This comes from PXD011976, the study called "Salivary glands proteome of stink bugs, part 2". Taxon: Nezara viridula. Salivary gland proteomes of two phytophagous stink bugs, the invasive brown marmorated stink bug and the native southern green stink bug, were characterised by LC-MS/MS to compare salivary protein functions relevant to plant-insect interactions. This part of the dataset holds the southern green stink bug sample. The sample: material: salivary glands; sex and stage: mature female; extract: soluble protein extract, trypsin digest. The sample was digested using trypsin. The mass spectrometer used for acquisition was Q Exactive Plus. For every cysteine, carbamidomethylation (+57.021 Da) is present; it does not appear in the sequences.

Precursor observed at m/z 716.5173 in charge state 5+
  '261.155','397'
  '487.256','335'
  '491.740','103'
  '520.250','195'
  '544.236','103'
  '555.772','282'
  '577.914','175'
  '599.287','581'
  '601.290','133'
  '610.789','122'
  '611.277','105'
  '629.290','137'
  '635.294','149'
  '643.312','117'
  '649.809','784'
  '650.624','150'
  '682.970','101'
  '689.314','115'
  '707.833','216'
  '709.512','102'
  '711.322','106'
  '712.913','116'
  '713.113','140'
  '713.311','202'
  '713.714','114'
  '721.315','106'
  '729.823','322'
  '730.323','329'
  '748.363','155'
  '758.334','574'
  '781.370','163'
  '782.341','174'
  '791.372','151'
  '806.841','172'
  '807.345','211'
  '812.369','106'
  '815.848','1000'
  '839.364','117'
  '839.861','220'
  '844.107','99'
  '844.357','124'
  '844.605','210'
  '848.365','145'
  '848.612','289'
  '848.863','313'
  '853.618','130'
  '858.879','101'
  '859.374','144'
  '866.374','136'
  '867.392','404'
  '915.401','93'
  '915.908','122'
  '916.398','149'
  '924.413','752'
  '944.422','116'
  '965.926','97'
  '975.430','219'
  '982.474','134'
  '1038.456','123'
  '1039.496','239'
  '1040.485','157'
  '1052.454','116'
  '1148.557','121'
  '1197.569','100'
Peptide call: GLSQGNHGFHIHEFGDNTN(+0.98)GCTSAGPHFNPENK (highly likely)
Modifications: deamidation on N19; Chemical formula: C152H216N48O52S; Monoisotopic mass: 3577.5454 Da; Precursor error: +1.3 ppm; Intensity explained: 70%; Source protein: Superoxide dismutase [Cu-Zn] (NEZAVI_LOCUS10670, A0A9P0HH54); Location: 37-69; Measured neutral mass: 3577.550 Da
Labelled peaks: y2 (261.16) | y4 (487.26) | y5 (601.29) | y6 (748.36) | y8 (982.47) | y8++ (491.74) | y9 (1039.50) | y9++ (520.25) | y10++ (555.77) | y11 (1197.57) | y11++ (599.29) | y12++ (649.81) | y13++ (729.82) | y14++ (758.33) | y15++ (815.85) | y15+++ (544.24) | y16++ (866.37) | y16+++ (577.91) | b11 (1148.56) | b12++ (643.31) | b13++ (707.83) | b14++ (781.37) | b16++ (867.39) | b17++ (924.41) | y13-NH3++ (721.32) | y15-H2O++ (806.84) | b16-NH3++ (858.88) | b17-H2O++ (915.40) | b17-NH3++ (915.91) | b18-H2O++ (965.93) | b20-NH3++ (1052.45) | parent-H2O^5 (712.91) | parent-NH3^5 (713.11) | parent-NH3^5 M+1 (713.31) | y13++ M+1 (730.32) | y15-H2O++ M+1 (807.35) | b16-NH3++ M+1 (859.37)